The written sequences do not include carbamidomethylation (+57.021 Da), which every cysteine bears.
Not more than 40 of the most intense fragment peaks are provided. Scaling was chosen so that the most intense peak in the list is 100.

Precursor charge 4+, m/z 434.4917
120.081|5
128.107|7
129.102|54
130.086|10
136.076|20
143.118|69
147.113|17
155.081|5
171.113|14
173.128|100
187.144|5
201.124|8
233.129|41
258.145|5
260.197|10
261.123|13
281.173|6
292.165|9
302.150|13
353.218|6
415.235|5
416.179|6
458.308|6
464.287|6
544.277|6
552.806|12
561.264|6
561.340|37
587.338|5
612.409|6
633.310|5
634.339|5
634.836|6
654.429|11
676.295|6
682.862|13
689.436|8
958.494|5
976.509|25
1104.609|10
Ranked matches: {"AVSIPYKGDDKPGFLK": "near certain"}
Molecular formula: C81H127N19O23 | Explained intensity: 91%
Explained peaks: 147.11 is y1, 260.20 is y2, 464.29 is y4, 561.34 is y5, 281.17 is y5(2+), 689.44 is y6, 976.51 is y9, 1104.61 is y10, 552.81 is y10(2+), 634.34 is y11(2+), 682.86 is y12(2+), 171.11 is b2, 258.15 is b3, 129.10 is y1-H2O, 130.09 is y1-NH3, 958.49 is y9-H2O, 353.22 is b4-H2O, 143.12 is a2, 155.08 is internal-PG, 173.13 is internal-SI-CO, 201.12 is internal-SI, 233.13 is internal-PY-CO, 261.12 is internal-PY, 292.17 is internal-YK, 302.15 is internal-PGF, 415.24 is internal-PGFL, 416.18 is internal-KGDD, 561.26 is internal-PYKGD, 676.30 is internal-PYKGDD, 120.08 is immonium F, 136.08 is immonium Y, 634.84 is y11(2+)+i

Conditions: Organism(s): Glycine max. Recorded for this sample: material: leaf; setting: growth chamber, vermiculite; time: 28 days after planting. Proteolytic enzyme: trypsin. Acquisition was done on Q Exactive HF.